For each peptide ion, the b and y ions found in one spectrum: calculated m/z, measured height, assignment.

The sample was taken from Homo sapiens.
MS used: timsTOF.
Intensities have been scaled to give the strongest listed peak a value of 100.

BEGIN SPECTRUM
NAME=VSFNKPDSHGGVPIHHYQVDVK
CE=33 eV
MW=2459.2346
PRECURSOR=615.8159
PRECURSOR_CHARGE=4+
No.|m/z|Height|Ion
1|246.181|39|y2
2|361.208|53|y3
3|438.217|31|b8^2
4|444.732|29|y7^2
5|460.277|69|y4
6|506.746|38|b9^2
7|513.262|77|y8^2
8|535.257|22|b10^2
9|563.767|100|b11^2
10|576.314|37|b5
11|588.335|21|y5
12|613.302|56|b12^2
13|618.330|62|y10^2
14|667.864|35|y11^2
15|724.886|30|y13^2
16|751.398|15|y6
17|786.900|30|b15^2
18|788.394|44|b7
19|793.415|51|y14^2
20|836.931|30|y15^2
21|855.429|37|b16^2
22|875.426|34|b8
23|888.457|29|y7
24|894.445|22|y16^2
25|942.971|38|y17^2
26|1007.019|36|y18^2
27|1025.516|25|y8
28|1064.040|36|y19^2
29|1069.506|30|b10
30|1108.038|41|b20^2
31|1126.528|20|b11
32|1235.653|59|y10
33|1435.733|33|b14
END SPECTRUM

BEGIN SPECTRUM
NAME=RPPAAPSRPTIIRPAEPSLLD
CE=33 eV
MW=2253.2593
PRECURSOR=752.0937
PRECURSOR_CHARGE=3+
No.|m/z|Height|Ion
1|417.241|70|b8^2
2|516.291|62|b10^2
3|544.298|41|y5
4|930.527|100|b9
5|952.534|59|y18^2
6|1049.586|40|y20^2
7|1421.800|30|y13
END SPECTRUM

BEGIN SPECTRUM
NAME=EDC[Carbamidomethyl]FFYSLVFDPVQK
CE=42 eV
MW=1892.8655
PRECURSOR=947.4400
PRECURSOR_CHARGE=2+
No.|m/z|Height|Ion
1|275.171|22|y2
2|405.107|26|b3
3|471.293|84|y4
4|552.176|26|b4
5|586.320|63|y5
6|699.244|63|b5
7|733.388|100|y6
8|832.456|90|y7
9|862.308|28|b6
10|945.540|18|y8
11|949.340|12|b7
12|1032.572|30|y9
13|1062.424|11|b8
14|1161.492|14|b9
15|1195.636|19|y10
16|1308.561|12|b10
17|1342.704|15|y11
18|1423.588|10|b11
19|1489.773|27|y12
END SPECTRUM

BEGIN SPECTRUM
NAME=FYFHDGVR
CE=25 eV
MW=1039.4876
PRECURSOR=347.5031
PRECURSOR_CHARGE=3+
No.|m/z|Height|Ion
1|292.151|78|y5^2
2|331.209|73|y3
3|365.685|70|y6^2
4|446.236|52|y4
5|447.217|40|y7^2
6|583.295|100|y5
7|730.363|24|y6
END SPECTRUM